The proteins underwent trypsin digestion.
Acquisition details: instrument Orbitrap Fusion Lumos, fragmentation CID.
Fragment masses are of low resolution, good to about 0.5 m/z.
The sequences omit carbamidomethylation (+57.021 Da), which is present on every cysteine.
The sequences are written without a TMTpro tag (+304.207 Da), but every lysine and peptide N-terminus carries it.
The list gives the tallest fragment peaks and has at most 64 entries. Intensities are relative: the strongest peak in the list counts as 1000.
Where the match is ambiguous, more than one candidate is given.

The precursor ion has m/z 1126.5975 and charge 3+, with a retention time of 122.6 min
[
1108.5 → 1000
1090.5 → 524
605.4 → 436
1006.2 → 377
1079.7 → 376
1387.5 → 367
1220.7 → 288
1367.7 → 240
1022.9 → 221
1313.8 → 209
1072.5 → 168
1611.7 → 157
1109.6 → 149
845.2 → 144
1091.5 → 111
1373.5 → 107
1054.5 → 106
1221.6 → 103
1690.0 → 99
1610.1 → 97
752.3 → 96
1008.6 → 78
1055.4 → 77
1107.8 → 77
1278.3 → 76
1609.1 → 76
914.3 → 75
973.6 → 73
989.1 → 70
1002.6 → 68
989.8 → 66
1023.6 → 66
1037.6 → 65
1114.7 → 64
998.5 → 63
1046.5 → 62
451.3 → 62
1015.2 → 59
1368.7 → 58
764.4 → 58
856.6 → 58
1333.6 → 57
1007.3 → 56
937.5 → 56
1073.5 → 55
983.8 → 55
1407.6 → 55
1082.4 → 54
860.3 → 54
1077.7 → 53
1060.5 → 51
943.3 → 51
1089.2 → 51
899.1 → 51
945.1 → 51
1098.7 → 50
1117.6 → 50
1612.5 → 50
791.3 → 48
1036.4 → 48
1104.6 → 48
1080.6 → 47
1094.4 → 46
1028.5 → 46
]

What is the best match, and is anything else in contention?
TSASIGSLCADARMYGVLPWNAFPGK (99%)

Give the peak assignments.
{"y1": 451.3, "y3": 605.4, "y4": 752.3, "b5": 764.4, "y6": 937.5, "b15²⁺": 945.1, "b16²⁺": 973.6, "y15²⁺": 1006.2, "b17²⁺": 1022.9, "y16-H2O²⁺": 1054.5, "b18²⁺": 1079.7, "y17-H2O²⁺ or y17-NH3²⁺": 1090.5, "y8": 1220.7, "y8 isotope": 1221.6, "b21²⁺": 1278.3, "b22²⁺": 1313.8, "y9": 1333.6, "b11": 1367.7, "b11 isotope": 1368.7, "b23²⁺": 1387.5}

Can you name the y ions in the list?
y1, y3, y4, y6, y8, y9 and y15.